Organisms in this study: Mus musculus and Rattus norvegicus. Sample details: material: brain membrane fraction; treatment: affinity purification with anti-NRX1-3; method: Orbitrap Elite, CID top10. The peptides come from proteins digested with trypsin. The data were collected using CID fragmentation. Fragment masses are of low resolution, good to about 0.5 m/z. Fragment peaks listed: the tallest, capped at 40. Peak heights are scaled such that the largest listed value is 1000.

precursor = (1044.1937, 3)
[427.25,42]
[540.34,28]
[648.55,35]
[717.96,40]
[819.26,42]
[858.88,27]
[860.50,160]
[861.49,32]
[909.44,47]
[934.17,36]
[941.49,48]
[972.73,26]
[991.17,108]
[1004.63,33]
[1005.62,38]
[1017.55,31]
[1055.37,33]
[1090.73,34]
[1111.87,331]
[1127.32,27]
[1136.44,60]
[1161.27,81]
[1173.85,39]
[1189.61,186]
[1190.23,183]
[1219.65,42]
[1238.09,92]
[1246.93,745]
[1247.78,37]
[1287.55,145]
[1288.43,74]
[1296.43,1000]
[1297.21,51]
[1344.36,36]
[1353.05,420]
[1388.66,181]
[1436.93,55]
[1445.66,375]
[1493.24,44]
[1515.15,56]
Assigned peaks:
  427.25 b4
  540.34 b5
  648.55 y5
  717.96 y12++
  819.26 y14++
  860.50 y7
  861.49 y7 isotope
  909.44 b9
  934.17 y16++
  991.17 y17++
  1004.63 b10-H2O
  1005.62 b10-NH3
  1055.37 y18++
  1090.73 y9
  1111.87 y19++
  1127.32 b21-H2O++
  1136.44 b21++
  1161.27 y20++
  1189.61 y21++
  1219.65 y10
  1238.09 y22-NH3++ or y22-H2O++
  1246.93 y22++
  1287.55 y23-H2O++ or y23-NH3++
  1296.43 y23++
  1353.05 y24++
  1388.66 y25++
  1445.66 y26++
Rank 1: LQNAIVNGVLQNTETTSKETEPDC(+57.02)LEVK
Confidence in the match: firm, 99%
Modifications: carbamidomethylation on C24; Elemental formula: C131H220N36O50S; Calculated monoisotopic mass: 3129.5500 Da; Error: +3.0 ppm; Share of listed intensity explained: 86%; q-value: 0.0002; Residues the ladder does not order: L1-Q2, T13-E14, S17-K18, T20-E21, P22-D23, C24-K28